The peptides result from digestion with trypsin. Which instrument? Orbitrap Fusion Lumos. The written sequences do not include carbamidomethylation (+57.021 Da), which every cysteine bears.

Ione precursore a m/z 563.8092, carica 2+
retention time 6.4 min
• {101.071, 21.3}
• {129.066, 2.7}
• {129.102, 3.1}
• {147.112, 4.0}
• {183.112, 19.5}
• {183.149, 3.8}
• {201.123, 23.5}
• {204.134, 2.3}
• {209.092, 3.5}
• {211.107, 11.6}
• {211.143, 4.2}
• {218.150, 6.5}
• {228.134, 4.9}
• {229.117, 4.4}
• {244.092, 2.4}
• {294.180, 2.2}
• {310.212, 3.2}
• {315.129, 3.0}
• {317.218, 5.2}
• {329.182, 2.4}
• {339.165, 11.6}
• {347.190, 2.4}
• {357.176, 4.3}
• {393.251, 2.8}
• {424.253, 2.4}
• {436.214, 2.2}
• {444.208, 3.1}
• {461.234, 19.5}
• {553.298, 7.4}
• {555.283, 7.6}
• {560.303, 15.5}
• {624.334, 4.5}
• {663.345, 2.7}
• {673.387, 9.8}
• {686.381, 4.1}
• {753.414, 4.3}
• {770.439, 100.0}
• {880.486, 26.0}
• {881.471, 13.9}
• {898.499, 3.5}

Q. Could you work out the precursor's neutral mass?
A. It comes to 1125.604 Da, via (m/z − 1.00728) × 2.

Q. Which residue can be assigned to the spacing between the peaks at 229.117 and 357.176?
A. A gap of 128.059 fits glutamine (Q), residue mass 128.059.

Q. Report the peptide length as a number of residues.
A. Number of residues: 10.

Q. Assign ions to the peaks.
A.
y1 +K 147.112
y2 +A 218.150
y3 +E 347.190
y4 +N 461.234
y5 +V 560.303
y6 +L 673.387
y7 +P 770.439
y8 +Q 898.499
b2 +EV 229.117
b3 +Q 357.176
y1-H2O 129.102
y4-NH3 444.208
y7-NH3 753.414
y8-H2O 880.486
y8-NH3 881.471
b2-H2O 211.107
b3-H2O 339.165
b4-H2O 436.214
a2 201.123
a3 329.182
internal PL-CO 183.149
internal PL 211.143
internal VQ 228.134
internal NE 244.092
internal PLV 310.212
internal NEA 315.129
internal PLVN 424.253
internal PLVNE 553.298
internal PLVNEA 624.334
immonium Q 101.071

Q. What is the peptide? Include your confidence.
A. EVQPLVNEAK, very strong, 99%

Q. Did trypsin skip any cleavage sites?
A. No.